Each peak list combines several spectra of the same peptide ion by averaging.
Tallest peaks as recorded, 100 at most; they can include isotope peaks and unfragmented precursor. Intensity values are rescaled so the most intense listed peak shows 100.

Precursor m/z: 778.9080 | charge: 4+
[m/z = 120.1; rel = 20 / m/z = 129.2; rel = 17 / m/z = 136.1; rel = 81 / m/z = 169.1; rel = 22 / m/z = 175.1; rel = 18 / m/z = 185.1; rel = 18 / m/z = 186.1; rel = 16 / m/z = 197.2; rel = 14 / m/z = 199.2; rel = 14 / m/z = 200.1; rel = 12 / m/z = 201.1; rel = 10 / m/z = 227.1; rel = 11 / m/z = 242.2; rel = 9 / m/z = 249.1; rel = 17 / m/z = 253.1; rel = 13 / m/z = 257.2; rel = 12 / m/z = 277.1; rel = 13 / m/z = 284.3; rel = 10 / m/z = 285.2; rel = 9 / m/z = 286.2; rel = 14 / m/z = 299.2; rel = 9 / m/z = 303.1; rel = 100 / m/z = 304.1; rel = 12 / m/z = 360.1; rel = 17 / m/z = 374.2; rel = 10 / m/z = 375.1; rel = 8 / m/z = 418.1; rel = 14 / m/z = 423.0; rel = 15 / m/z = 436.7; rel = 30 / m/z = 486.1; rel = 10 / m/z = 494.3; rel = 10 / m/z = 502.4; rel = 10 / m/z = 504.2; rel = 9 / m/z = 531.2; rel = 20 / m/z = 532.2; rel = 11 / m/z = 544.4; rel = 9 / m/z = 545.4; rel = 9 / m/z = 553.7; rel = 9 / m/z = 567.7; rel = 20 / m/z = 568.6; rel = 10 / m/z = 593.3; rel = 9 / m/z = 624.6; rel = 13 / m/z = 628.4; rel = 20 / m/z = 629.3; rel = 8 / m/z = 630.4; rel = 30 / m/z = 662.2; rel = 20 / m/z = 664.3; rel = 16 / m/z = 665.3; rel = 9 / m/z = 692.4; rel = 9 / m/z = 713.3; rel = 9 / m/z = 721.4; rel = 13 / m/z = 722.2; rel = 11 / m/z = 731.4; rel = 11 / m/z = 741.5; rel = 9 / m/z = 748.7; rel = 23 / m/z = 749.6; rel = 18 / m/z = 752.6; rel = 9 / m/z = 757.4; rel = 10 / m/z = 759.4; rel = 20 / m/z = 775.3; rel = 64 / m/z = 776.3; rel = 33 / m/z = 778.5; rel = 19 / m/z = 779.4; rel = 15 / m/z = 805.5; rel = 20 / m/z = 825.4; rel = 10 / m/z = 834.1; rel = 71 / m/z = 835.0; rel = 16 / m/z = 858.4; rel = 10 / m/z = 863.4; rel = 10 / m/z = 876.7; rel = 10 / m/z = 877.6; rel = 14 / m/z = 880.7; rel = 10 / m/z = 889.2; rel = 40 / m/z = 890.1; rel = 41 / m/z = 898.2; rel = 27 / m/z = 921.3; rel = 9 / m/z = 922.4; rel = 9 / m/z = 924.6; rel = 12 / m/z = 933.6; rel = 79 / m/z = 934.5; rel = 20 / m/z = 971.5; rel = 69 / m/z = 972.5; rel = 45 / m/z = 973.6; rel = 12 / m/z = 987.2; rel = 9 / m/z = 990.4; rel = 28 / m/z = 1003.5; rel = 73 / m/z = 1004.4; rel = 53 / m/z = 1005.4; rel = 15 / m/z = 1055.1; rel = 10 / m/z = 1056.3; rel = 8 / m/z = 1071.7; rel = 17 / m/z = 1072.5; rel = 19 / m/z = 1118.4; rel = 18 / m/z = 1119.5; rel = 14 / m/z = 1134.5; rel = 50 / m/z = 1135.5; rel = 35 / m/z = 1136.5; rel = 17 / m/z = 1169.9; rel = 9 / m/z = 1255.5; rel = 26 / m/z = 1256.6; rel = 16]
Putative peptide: DDVGKFIPVYLAQGILQHDPFEVLDQR (prob. 99%)
Modifications: none
Chemical formula: C143H218N36O42
Share of listed intensity explained: 57%
Order taken from the database: D1-F6, P20-F21
Labelled peaks:
  175.1 y1
  303.1 y2
  418.1 y3
  531.2 y4
  630.4 y5
  759.4 y6
  1003.5 y8
  502.4 y8^2
  1118.4 y9
  1255.5 y10
  628.4 y10^2
  692.4 y11^2
  805.5 y13^2
  834.1 y14^2
  898.2 y15^2
  933.6 y16^2
  1071.7 y18^2
  1169.9 y20^2
  662.2 b6
  775.3 b7
  436.7 b8^2
  971.5 b9
  1134.5 b10
  567.7 b10^2
  752.6 b14^2
  286.2 y2-17
  120.1 imm. F
  136.1 imm. Y
  776.3 b7 isotope
  972.5 b9 isotope
  1004.4 y8 isotope
  1119.5 y9 isotope
  1135.5 b10 isotope
  1256.6 y10 isotope

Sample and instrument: Species: Zea mays. The experiment used HCD for fragmentation. Fragment tolerance: 0.5 m/z.